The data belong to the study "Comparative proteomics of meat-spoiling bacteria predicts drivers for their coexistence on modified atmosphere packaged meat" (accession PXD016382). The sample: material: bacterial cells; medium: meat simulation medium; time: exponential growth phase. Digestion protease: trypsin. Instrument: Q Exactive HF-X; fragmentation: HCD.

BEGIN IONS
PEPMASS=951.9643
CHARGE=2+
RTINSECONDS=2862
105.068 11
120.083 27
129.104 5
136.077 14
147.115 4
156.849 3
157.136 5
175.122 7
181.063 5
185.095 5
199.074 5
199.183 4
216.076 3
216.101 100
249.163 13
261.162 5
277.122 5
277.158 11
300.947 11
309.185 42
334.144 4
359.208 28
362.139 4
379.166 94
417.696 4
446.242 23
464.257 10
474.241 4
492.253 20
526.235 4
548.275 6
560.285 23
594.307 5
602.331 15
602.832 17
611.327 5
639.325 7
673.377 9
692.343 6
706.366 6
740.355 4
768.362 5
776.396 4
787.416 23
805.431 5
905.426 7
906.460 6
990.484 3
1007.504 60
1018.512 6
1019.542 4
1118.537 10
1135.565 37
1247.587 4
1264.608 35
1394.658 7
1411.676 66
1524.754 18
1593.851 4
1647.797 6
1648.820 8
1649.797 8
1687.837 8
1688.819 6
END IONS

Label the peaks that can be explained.
175.122 → y1 +R
359.208 → y3 +PS
446.242 → y4 +S
560.285 → y5 +N
673.377 → y6 +L
787.416 → y7 +N
1007.504 → y9 +GY
1135.565 → y10 +Q
1264.608 → y11 +E
1411.676 → y12 +F
1524.754 → y13 +I
1687.837 → y14 +Y
216.101 → b2 +SQ
379.166 → b3 +Y
492.253 → b4 +I
639.325 → b5 +F
768.362 → b6 +E
990.484 → y9-NH3
1118.537 → y10-NH3
1247.587 → y11-NH3
1394.658 → y12-NH3
199.074 → b2-NH3
362.139 → b3-NH3
474.241 → b4-H2O
464.257 → a4
611.327 → a5
185.095 → SP internal
249.163 → YI-CO internal
261.162 → IF internal
277.122 → FE internal
277.158 → YI internal
120.083 → imm F
136.077 → imm Y

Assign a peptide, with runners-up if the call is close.
SQYIFEQGYNLNSPSR (confidence 99%)

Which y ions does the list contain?
y1, y3, y4, y5, y6, y7, y9, y10, y11, y12, y13 and y14.

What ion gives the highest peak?
m/z 216.101 = b2; the first 2 residues (SQ), charge 1+.

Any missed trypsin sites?
Zero missed sites.

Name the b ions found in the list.
b2, b3, b4, b5 and b6.